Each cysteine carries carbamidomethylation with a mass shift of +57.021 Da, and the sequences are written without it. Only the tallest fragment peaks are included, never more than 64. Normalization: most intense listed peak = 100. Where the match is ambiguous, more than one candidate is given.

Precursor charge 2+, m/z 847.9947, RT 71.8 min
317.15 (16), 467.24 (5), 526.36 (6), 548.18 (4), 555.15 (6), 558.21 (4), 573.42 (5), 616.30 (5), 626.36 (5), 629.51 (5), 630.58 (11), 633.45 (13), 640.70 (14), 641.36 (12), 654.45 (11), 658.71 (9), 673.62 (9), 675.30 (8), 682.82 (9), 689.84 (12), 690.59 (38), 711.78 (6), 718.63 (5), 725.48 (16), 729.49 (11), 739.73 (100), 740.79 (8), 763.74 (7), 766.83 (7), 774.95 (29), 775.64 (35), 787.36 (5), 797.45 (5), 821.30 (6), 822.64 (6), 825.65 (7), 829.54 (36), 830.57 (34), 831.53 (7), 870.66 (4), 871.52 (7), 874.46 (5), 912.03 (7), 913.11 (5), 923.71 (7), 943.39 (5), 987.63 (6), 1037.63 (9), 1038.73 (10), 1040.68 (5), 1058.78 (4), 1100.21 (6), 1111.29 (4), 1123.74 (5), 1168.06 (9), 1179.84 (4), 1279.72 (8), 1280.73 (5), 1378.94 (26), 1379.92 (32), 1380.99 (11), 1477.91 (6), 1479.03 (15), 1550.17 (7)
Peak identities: y3 = 317.15, y6 = 658.71, y7 = 729.49, b7 = 626.36, b8 = 725.48, b11 = 1037.63, b13 = 1279.72, b13++ = 640.70, b14 = 1378.94, b15 = 1477.91, b15++ = 739.73, y6-NH3 = 641.36, y11-NH3 = 1123.74, b16++ or y16-H2O++ = 774.95, b13 iso1 = 1280.73
Rank 1: KGAALNAVQLAELVVAQ - very high, 99%
Modifications: none | Calculated monoisotopic mass: 1693.9727 Da | Precursor error: +1.3 ppm | Bonds covered: 7 of 16 | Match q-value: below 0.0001 | Protein match: Aspartate-semialdehyde dehydrogenase (asd, U1EYL2) | Observed mass: 1693.975 Da

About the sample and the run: The sample derives from Cutibacterium granulosum DSM 20700. Digest: trypsin. MS/MS on Orbitrap Fusion Lumos, fragmentation by CID. Fragment masses are of low resolution, good to about 0.5 m/z.